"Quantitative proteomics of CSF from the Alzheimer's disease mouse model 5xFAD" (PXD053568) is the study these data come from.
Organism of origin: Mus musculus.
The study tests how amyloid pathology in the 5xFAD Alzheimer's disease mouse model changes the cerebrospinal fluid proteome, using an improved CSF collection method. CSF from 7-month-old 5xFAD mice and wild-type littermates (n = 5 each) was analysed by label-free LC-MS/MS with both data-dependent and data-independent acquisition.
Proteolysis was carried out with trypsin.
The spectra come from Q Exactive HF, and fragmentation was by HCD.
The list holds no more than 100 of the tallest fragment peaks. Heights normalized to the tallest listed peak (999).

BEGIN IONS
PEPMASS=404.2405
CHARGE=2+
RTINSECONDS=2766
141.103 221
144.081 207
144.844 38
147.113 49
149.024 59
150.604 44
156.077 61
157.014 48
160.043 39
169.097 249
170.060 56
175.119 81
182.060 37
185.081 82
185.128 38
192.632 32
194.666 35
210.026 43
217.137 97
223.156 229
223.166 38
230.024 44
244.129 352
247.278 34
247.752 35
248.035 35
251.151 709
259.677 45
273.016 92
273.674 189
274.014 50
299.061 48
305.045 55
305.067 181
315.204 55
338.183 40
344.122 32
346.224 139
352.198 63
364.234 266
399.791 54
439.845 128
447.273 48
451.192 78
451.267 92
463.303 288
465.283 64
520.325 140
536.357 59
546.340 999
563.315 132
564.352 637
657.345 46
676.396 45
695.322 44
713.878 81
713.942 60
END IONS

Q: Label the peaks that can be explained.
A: 244.129 is y3+ +PAG; 251.151 is b2+ +HL; 364.234 is b3+ +I; 463.303 is b4+ +V; 564.352 is b5+ +T; 346.224 is b3-H2O+; 546.340 is b5-H2O+; 273.674 is b5-H2O++; 223.156 is a2+; 536.357 is a5+; 141.103 is internal PA-CO; 169.097 is internal PA

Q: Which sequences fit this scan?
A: HLIVTPAG (0.90)

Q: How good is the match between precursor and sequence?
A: Expected m/z 404.2398; deviation +1.7 ppm.

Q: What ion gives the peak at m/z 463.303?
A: m/z: 463.303 | Ion: b4+ | Description: the first 4 residues (HLIV), charge 1+